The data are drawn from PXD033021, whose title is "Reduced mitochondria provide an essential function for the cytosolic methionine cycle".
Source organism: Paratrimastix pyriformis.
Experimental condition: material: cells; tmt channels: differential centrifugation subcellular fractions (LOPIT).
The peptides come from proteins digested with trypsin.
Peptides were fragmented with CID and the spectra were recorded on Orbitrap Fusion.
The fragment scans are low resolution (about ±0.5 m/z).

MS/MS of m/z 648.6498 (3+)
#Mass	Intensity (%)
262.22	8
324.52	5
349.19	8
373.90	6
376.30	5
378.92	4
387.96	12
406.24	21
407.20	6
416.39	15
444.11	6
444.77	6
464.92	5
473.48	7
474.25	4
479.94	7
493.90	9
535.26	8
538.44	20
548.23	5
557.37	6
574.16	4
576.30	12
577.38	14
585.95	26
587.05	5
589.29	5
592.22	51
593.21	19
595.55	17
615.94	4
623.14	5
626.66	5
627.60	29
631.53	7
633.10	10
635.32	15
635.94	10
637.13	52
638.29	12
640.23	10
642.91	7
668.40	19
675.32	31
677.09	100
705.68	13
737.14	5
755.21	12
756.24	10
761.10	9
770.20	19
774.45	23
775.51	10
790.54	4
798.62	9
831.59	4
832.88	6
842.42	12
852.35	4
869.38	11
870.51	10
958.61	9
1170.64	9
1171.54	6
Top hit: [TMT6plex]-GW[Trp->Kynurenin]VVVGDENYGEGSSR
Probability: 85%
Modified residues: a TMT 6/10/11-plex tag on the N-terminus and oxidation to kynurenine on W2 | Chemical formula: C80[13C]4H127N22[15N]O30 | Monoisotopic mass: 1942.9224 Da | Explained intensity: 58% | Backbone bonds with an ion: 11 of 15 | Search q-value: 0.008 | Order taken from the database: G1-V3, D7-E8, S15-R16
Assigned peaks: [(262.22, "y2"), (349.19, "y3"), (406.24, "y4"), (407.20, "y4 iso1"), (416.39, "b6^2+"), (535.26, "y5"), (538.44, "b8^2+"), (557.37, "y10^2+"), (574.16, "y6-18"), (576.30, "b3"), (585.95, "y11^2+"), (592.22, "y6"), (593.21, "y6 iso1"), (595.55, "b9^2+"), (635.32, "y12^2+"), (675.32, "b4"), (677.09, "b10^2+"), (705.68, "b11^2+"), (755.21, "y7"), (770.20, "b12^2+"), (774.45, "b5"), (775.51, "b5 iso1"), (798.62, "b13^2+"), (831.59, "b6"), (832.88, "b14-18^2+"), (852.35, "y8-17"), (869.38, "y8")]